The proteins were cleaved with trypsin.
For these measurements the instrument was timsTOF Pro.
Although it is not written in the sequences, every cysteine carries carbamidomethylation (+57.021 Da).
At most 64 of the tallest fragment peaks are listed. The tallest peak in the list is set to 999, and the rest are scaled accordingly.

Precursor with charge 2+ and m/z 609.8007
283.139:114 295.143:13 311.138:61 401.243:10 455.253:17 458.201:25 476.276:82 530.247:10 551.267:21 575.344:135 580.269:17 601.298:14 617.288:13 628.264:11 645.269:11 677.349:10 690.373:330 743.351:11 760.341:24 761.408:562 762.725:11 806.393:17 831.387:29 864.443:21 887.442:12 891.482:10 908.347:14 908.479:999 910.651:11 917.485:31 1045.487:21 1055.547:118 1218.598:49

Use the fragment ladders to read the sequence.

With m/z 609.8007 and charge 2+, the precursor has a neutral mass of 1217.587 Da.

y ions: C-terminus first, starting mass water plus a proton (19.018):
y ion 476.276: +457.258 = residues left unassigned
y ion 575.344: +99.068 = V
y ion 690.373: +115.029 = D
y ion 761.408: +71.035 = A
y ion 908.479: +147.071 = F
y ion 1055.547: +147.068 = F
What remains between the final y ion and the whole peptide (MH+)? 163.05 = Y

b ladder (N-terminus first), start = proton (1.007):
b2 311.138: +310.131 = a gap that may be F + Y (this step gives no order)
b3 458.201: +147.063 = F
b ion 743.351: +285.150 = a gap that may be E + R, or V + W (this step gives no order)
Step from the final b ion to the whole peptide (MH+ - H2O): 457.23 = residues left unassigned

From these steps alone: YFFADV(457.258 Da).

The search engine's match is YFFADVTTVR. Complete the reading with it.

457.258: TTVR, 457.265 by calculation
Total: 1217.608 Da calculated, 1217.587 Da from the precursor.

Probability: 99%
Fragment ions: a2 283.139, internal-FF 295.143, b2 311.138, b3 458.201, y4 476.276, y5 575.344, precursor-17^2+ 601.298, y6 690.373, b6 743.351, y7 761.408, y8 908.479, y9 1055.547